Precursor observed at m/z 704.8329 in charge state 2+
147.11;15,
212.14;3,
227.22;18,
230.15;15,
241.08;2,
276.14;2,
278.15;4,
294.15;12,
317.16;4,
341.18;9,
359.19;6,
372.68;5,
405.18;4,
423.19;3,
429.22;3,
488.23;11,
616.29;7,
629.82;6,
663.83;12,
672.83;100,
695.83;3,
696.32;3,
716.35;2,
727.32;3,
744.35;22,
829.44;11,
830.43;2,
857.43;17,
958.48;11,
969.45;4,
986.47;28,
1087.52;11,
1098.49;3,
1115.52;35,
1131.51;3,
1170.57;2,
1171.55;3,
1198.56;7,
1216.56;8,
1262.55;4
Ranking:
1) RAMEQQLEEM[+15.9949]K: confident, 99%
Modified residues: oxidation on M10 | Formula: C56H97N17O21S2 | Monoisotopic mass: 1407.6486 Da | Intensity explained: 82% | Protein's organism: Danio rerio | Neutral mass: 1407.651 Da | Order not shown by the fragments: R1-M3
Explained peaks:
y_1 +K 147.11
y_2 +M[+15.9949] 294.15
y_3 +E 423.19
b_3 +RAM 359.19
b_4 +E 488.23
b_5 +Q 616.29
b_6 +Q 744.35
b_6++ 372.68
b_7 +L 857.43
b_7++ 429.22
b_8 +E 986.47
b_9 +E 1115.52
b_10 +M[+15.9949] 1262.55
y_2-CH4SO 230.15
y_2-H2O 276.14
y_3-H2O 405.18
b_6-NH3 727.32
b_8-NH3 969.45
b_9-NH3 1098.49
b_10-CH4SO 1198.56
a_6 716.35
a_7 829.44
a_8 958.48
a_9 1087.52
precursor-CH4SO++ 672.83
precursor-H2O++ 695.83
precursor-NH3++ 696.32

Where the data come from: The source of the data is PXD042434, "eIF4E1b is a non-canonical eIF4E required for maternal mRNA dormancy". Taxonomy: Danio rerio. Digestion enzyme: trypsin. Fragmentation by HCD.